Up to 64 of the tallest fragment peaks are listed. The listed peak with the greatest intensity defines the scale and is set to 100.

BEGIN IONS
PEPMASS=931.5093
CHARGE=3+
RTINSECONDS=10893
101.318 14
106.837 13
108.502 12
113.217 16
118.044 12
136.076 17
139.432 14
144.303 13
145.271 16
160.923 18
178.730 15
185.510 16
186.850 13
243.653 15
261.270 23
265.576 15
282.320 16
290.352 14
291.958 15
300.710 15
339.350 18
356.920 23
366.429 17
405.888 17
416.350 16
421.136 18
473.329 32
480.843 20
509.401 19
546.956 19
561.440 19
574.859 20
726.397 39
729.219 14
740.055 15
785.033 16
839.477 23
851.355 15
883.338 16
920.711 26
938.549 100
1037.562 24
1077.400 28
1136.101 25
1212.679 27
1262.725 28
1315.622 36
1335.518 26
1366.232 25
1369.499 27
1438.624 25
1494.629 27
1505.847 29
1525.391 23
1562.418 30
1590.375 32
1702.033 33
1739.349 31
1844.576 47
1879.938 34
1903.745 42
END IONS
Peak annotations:
| m/z | ion |
|---|---|
| 473.329 | y2 |
| 1212.679 | y8 |
| 726.397 | b5 |
| 839.477 | b6 |
| 938.549 | b7 |
| 136.076 | immonium Y |
Rank 1: (+229.16)-ANPVDLVPVSETEIQATYYPK(+229.16) (prob. 90%)
Calculated monoisotopic mass: 2791.5050 Da
Mass error: +0.4 ppm
Cleavages seen: 5 of 20
Protein match: Calponin-homology (CH) domain-containing protein (MGAL_10B092334B, A0A8B6CEG0)
Location: 1626-1646
Organism: Mytilus galloprovincialis
Neutral mass: 2791.506 Da
Order not shown by the fragments: A1-D5, P8-E13, I14-Y19, P20-K21

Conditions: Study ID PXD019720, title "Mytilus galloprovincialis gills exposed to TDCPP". Organism: Mytilus galloprovincialis. Sample conditions: run type: fraction series; material: gills; mixed conditions: control, solvent control (acetone) and TDCPP 10 µg/L at 7 and 28 days; extract: high pH reversed-phase peptide fraction; fraction: fraction 4. Digestion of the proteins employed trypsin. The spectra were recorded on LTQ Orbitrap Elite.